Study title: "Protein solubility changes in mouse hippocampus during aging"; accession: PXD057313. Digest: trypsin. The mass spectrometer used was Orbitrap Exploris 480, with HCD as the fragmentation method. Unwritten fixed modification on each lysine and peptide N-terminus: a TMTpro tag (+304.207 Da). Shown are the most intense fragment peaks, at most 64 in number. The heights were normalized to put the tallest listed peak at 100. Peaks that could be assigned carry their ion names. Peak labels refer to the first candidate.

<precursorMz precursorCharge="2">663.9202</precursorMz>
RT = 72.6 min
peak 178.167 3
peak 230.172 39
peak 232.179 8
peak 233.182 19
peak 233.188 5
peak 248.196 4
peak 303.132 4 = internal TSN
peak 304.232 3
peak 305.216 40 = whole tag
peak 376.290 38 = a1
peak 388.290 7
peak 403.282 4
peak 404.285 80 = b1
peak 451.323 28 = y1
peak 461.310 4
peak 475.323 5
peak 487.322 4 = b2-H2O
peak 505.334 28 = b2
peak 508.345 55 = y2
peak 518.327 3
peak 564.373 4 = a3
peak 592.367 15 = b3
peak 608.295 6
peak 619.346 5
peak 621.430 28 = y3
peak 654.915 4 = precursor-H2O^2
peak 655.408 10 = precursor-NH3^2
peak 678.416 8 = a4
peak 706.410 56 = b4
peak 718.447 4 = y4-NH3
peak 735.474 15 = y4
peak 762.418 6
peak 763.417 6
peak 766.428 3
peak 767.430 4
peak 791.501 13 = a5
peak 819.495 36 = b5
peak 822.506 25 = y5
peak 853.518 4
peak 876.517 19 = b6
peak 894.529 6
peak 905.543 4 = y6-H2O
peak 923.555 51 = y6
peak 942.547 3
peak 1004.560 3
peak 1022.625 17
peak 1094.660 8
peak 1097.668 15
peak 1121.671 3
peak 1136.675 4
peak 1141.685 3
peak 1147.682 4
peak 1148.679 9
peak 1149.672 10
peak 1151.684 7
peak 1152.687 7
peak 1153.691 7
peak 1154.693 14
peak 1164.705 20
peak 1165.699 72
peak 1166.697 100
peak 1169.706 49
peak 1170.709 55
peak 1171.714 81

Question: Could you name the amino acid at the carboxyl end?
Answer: It is lysine (K).

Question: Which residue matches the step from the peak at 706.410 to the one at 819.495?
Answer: Gap: 113.085 | Match: leucine or isoleucine (L/I) | Residue mass: 113.084

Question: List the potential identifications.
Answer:
- VTSNLGK | 0.99

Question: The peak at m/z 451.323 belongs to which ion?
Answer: The m/z 451.323 peak is y1, meaning the last residue (K), charge 1+.

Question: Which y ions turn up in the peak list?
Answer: y1, y2, y3, y4, y5 and y6.

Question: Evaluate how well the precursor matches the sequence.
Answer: Theoretical m/z = 663.9155, thus error = +7.1 ppm.